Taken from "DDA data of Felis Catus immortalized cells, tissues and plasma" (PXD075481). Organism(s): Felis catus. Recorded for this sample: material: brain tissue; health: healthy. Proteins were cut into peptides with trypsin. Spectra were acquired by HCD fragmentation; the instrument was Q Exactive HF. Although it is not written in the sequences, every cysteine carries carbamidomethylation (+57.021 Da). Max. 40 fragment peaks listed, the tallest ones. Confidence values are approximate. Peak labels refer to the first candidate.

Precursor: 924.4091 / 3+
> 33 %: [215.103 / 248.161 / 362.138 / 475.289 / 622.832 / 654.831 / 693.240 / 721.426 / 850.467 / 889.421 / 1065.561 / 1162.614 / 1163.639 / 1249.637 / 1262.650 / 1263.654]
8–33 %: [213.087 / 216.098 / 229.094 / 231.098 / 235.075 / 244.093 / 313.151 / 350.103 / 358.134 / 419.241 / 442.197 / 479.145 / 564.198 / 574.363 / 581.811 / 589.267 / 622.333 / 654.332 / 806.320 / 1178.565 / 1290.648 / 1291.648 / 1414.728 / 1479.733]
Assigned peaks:
213.09  ET-H2O internal
215.10  b(2)
216.10  SQ internal
229.09  NN internal
231.10  ET internal
235.08  M(+15.99)S internal
244.09  NE internal
248.16  y(2)
313.15  PSQ internal
350.10  M(+15.99)SD internal
358.13  NNE internal
362.14  b(3)
442.20  PSQE internal
475.29  y(4)
479.15  M(+15.99)SDE internal
564.20  b(5)
574.36  y(5)
581.81  y(10)^2+
693.24  b(6)
721.43  y(6)
806.32  b(7)
850.47  y(7)
1065.56  y(9)
1162.61  y(10)
1249.64  y(11)
1479.73  y(13)
Match: DVM(+15.99)SDEINNEETESPSQEFVNITK
Assignment confidence: very high, 99%
Molecular formula: C114H179N29O49S
Theoretical neutral mass: 2770.2127 Da
Mass error: -2.6 ppm
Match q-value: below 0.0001
From protein: Microtubule associated protein 1B (MAP1B, A0ABI7Y8G7)
Species: Felis catus
Precursor neutral mass: 2770.205 Da